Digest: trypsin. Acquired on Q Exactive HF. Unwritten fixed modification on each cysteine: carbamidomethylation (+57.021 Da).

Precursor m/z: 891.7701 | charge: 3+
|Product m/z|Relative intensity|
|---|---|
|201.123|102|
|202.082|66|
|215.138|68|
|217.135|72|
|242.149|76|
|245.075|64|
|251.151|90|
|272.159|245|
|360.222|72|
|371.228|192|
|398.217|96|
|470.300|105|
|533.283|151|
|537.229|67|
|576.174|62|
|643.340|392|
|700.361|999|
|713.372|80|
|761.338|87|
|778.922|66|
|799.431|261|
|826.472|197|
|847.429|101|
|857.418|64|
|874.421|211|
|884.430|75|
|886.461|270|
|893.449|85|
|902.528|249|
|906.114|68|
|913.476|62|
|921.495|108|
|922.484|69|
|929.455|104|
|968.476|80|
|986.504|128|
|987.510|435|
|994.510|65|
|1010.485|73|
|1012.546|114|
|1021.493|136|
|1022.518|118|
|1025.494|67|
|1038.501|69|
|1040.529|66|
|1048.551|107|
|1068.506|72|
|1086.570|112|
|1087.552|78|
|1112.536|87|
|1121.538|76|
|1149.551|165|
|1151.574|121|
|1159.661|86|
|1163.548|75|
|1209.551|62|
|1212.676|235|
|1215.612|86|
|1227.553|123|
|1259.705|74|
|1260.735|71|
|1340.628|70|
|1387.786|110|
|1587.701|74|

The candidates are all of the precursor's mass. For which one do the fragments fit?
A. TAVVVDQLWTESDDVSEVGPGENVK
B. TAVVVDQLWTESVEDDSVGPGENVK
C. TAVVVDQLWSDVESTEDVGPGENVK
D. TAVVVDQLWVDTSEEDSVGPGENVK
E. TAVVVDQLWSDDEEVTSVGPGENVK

Answer: E
Matches among the b and y ions: 10 for A, 11 for B, 10 for C, 11 for D and 15 for E.

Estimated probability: 99%
Peaks accounted for:
700.361: y7+
987.510: y10+
643.340: y6+
886.461: y9+
799.431: y8+
272.159: b3+
826.472: b8+
371.228: b4+
1012.546: b9+
1086.570: y11+
470.300: b5+
201.123: int VT
1215.612: y12+
713.372: b7+
242.149: int QL
1587.701: b14+
360.222: y3+
245.075: int DE